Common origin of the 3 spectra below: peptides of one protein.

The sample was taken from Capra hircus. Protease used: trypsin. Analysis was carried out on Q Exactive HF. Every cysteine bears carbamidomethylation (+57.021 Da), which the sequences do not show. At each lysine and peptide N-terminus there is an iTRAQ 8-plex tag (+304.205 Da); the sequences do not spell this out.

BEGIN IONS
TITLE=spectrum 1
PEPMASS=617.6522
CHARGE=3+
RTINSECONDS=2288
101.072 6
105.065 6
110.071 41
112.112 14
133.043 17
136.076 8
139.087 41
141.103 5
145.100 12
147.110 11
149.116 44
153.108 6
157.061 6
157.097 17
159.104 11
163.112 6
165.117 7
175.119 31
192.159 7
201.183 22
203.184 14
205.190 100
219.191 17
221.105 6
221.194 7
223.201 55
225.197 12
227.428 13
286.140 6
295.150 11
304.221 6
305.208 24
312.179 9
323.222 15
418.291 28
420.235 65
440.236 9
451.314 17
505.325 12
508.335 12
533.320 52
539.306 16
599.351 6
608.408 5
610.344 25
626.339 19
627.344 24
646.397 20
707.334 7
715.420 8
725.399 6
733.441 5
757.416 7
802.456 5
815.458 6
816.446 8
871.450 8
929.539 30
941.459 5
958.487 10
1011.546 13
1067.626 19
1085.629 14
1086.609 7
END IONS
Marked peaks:
420.235 → b1
533.320 → b2
110.071 → immonium H
175.119 → y1
610.344 → y5
133.043 → immonium C(cam)
539.306 → y4
505.325 → a2
295.150 → y2-17
958.487 → y8
312.179 → y2
440.236 → y3
871.450 → y7
715.420 → b4-18
757.416 → y6
101.072 → immonium Q
733.441 → b4
941.459 → y8-17
Proposed sequence: DLLSCSNFAVQHR, near certain, 99%

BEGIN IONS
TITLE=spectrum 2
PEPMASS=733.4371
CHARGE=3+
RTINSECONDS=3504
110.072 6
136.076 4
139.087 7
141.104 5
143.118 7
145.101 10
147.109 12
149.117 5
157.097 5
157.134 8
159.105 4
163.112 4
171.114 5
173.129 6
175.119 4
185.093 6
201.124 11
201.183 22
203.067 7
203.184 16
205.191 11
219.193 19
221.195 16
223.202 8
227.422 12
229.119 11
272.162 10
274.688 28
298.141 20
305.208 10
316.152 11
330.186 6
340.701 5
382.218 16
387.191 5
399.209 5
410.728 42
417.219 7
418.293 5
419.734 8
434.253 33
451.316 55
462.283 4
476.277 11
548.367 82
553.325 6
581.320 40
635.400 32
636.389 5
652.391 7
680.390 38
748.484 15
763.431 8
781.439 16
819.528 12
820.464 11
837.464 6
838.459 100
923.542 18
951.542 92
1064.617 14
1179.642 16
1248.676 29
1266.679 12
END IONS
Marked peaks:
838.459 → b5
951.542 → b6
548.367 → y2
451.316 → y1
581.320 → b2
680.390 → b3
434.253 → b1
635.400 → y3
1248.676 → b9-18
274.688 → y2^2
923.542 → a6
1179.642 → b8
781.439 → b4
748.484 → y4
1064.617 → b7
819.528 → y5
1266.679 → b9
201.124 → internal VT
229.119 → internal ID
305.208 → whole tag
763.431 → b4-18
143.118 → internal GI-28
203.067 → internal DS
652.391 → a3
553.325 → a2
173.129 → internal VT-28
185.093 → internal SP
171.114 → internal GI
157.097 → internal SP-28
Proposed sequence: EFVTGIIDSLAISPK, near certain, 99%

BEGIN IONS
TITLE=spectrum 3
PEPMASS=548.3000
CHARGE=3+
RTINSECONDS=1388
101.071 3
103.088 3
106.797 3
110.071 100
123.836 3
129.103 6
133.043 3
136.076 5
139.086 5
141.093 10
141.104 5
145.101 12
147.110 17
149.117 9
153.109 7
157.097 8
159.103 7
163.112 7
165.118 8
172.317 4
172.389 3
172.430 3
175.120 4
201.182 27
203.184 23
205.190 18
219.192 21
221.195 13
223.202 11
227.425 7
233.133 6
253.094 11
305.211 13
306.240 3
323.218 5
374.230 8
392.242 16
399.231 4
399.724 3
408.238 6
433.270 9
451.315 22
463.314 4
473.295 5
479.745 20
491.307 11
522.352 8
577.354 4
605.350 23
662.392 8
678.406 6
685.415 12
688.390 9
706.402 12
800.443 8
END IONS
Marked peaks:
110.071 → immonium H
605.350 → b3
451.315 → y1
479.745 → b6^2
392.242 → b1
305.211 → whole tag
706.402 → b4
685.415 → y3
253.094 → internal HD
491.307 → b2
688.390 → b4-18
800.443 → y4
522.352 → y2
678.406 → a4
473.295 → b2-18
136.076 → immonium Y
463.314 → a2
577.354 → a3
Proposed sequence: SVNTHDYAK, near certain, 99%

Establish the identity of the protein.
Matrilin-2 (MATN2, A0A8C2P6P1).

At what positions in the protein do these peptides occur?
SVNTHDYAK (69-77), EFVTGIIDSLAISPK (678-692), DLLSCSNFAVQHR (873-885).

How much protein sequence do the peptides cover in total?
37 out of 958 residues (4%).